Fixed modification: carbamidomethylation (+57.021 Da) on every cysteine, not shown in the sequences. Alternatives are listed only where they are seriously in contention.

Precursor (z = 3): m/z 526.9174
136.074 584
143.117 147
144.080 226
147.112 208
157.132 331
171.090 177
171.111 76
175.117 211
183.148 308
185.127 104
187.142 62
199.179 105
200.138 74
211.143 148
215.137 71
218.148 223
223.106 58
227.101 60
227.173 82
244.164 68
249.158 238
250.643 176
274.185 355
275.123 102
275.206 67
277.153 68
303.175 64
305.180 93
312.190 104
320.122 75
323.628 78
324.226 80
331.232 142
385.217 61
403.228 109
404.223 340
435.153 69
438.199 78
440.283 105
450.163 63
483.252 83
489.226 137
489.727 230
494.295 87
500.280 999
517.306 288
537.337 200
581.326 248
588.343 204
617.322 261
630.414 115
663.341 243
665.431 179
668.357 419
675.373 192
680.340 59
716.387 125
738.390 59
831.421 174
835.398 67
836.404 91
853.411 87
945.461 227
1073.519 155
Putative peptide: ALSSM(+15.99)GANYSSYLAK
Match confidence: secure, 99%
Chemical formula: C68H107N17O24S; Protein: Troponin T, fast skeletal muscle (Tnnt3, Q9QZ47); Observed mass: 1577.730 Da
Fragment ions:
* 147.112 = y1
* 218.148 = y2
* 331.232 = y3
* 494.295 = y4
* 581.326 = y5
* 668.357 = y6
* 831.421 = y7
* 945.461 = y8
* 1073.519 = y10
* 185.127 = b2
* 200.138 = y2-H2O
* 157.132 = a2
* 244.164 = a3
* 136.074 = immonium Y

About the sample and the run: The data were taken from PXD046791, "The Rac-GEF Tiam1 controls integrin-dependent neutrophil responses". The origin of the sample is Mus musculus. Conditions of this sample: material: neutrophils; treatment: fMLP; bait GST-Rac1-G15A; extract: GST-Rac1-G15A pull-down, high-pH reversed-phase fractions. The proteins underwent trypsin digestion. Mass spectrometer: Orbitrap Fusion Lumos. Fragmentation method: HCD.